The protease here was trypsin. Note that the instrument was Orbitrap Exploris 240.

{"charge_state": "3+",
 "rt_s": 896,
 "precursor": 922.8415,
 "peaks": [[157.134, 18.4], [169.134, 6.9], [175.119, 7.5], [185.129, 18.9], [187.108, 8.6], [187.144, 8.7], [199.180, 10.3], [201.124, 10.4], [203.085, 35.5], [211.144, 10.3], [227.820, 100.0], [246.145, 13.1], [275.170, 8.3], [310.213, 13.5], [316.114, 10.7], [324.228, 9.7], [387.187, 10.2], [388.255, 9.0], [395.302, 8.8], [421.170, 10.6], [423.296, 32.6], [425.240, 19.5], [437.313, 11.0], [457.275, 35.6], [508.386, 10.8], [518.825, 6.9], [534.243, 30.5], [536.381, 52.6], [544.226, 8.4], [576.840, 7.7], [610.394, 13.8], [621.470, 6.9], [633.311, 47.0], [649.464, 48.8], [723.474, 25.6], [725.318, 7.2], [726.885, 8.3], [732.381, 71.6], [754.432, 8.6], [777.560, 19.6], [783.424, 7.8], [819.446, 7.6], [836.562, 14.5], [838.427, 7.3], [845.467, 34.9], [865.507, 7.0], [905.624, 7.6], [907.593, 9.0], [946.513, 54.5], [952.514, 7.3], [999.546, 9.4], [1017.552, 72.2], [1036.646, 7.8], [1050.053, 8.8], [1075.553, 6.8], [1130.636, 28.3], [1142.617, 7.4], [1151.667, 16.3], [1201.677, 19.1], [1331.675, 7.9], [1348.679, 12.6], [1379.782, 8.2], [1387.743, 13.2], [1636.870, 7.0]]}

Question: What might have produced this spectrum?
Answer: TGKPLLIIAEDVEGEALATLVVNNMR
Certainty: very high, 99%
Other contenders: none

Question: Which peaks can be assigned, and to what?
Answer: 1017.55: y9, 732.38: y6, 946.51: y8, 633.31: y5, 845.47: y7, 534.24: y4, 1130.64: y10, 723.47: b7, 1201.68: y11, 185.13: int IA, 157.13: int IA-CO, 1151.67: b11, 836.56: b8, 610.39: b6, 1387.74: y13, 437.31: int PLLI, 316.11: int AED, 211.14: int PL, 324.23: int PLL, 999.55: y9-H2O, 907.59: b9, 1379.78: b13, 1036.65: b10, 783.42: b15(2+), 175.12: y1, 952.51: b19-H2O(2+), 1636.87: b16, 518.83: b10(2+)

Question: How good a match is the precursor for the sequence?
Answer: Computed m/z 922.8405, giving +1.1 ppm error.